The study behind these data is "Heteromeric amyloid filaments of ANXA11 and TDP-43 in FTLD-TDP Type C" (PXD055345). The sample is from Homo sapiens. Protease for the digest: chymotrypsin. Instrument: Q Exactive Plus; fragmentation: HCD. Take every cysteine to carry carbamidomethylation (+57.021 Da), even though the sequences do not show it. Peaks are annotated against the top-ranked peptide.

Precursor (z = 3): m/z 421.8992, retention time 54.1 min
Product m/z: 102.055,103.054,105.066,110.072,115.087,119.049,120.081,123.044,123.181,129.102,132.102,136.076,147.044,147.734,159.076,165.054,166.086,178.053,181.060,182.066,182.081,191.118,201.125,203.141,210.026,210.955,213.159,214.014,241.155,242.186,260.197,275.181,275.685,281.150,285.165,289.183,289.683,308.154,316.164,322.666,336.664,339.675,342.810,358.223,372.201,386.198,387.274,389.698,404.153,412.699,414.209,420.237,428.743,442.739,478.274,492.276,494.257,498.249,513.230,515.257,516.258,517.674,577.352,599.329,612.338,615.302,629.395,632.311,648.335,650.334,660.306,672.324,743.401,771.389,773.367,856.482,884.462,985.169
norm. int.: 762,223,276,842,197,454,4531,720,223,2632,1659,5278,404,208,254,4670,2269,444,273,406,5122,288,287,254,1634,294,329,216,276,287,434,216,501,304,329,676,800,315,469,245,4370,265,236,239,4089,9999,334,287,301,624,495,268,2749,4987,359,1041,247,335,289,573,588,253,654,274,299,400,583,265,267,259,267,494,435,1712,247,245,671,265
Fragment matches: y1 +Y 182.08 | y2 +V 281.15 | b5 615.30 | b5(2+) 308.15 | b6 +G 672.32 | b6(2+) 336.66 | b7 +V 771.39 | b7(2+) 386.20 | b8 +I 884.46 | b8(2+) 442.74 | b9(2+) +V 492.28 | a8 856.48 | int GT 159.08 | int VI 213.16 | imm H 110.07 | imm Y 136.08
What it could be: {"YRGTHGVIVVY": 0.99}
Elemental formula: C59H90N16O15; Calculated mass: 1262.6772 Da; Precursor error: -1.1 ppm; Organism: Homo sapiens; Precursor neutral mass: 1262.676 Da